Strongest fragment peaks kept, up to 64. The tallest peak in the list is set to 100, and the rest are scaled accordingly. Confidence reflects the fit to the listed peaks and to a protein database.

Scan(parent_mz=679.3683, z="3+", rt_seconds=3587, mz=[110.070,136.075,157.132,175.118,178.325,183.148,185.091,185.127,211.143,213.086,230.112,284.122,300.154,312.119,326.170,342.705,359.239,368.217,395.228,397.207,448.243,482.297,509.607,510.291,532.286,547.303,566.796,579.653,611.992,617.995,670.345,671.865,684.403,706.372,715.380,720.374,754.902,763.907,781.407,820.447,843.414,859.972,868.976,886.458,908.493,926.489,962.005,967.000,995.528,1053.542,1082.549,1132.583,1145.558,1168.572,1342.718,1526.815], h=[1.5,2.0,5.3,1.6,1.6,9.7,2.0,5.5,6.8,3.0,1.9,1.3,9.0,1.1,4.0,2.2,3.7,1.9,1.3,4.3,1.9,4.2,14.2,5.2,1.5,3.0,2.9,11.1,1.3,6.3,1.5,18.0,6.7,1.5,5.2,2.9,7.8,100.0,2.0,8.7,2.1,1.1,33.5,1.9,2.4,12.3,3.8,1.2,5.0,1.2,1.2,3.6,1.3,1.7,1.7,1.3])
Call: LADPLPSPLHSSHPIDIAR
Posterior probability: 50%
Could also be: LADPLPSPLHSSHPIDLAR (prob. 50%)
The sequence fits with Ile and with Leu.
Neutral mass: 2035.083 Da
Peak assignments (best match): 110.070 = imm H, 157.132 = a2, 175.118 = y1, 183.148 = PL-CO internal, 185.091 = PS internal, 185.127 = b2, 211.143 = PL internal, 213.086 = DP internal, 284.122 = ADP internal, 300.154 = b3, 326.170 = DPL internal, 342.705 = y6++, 359.239 = y3, 395.228 = PLPS internal, 397.207 = b4, 482.297 = a5, 510.291 = b5, 532.286 = PSPLH internal, 566.796 = y10++, 579.653 = y16+++, 617.995 = y17+++, 671.865 = y12++, 684.403 = y6, 706.372 = y13-H2O++, 715.380 = y13++, 754.902 = y14-H2O++, 763.907 = y14++, 820.447 = y15++, 859.972 = y16-H2O++, 868.976 = y16++, 908.493 = y8, 926.489 = y17++, 962.005 = y18++, 995.528 = y9, 1132.583 = y10, 1342.718 = y12, 1526.815 = y14

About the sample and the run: The study covers Yarrowia lipolytica and Rhodotorula toruloides. Experimental condition: strain: IFO0880; material: cells; method: label-free data-dependent acquisition, Orbitrap Fusion Lumos. The enzyme used for digestion was trypsin. The experiment used HCD for fragmentation.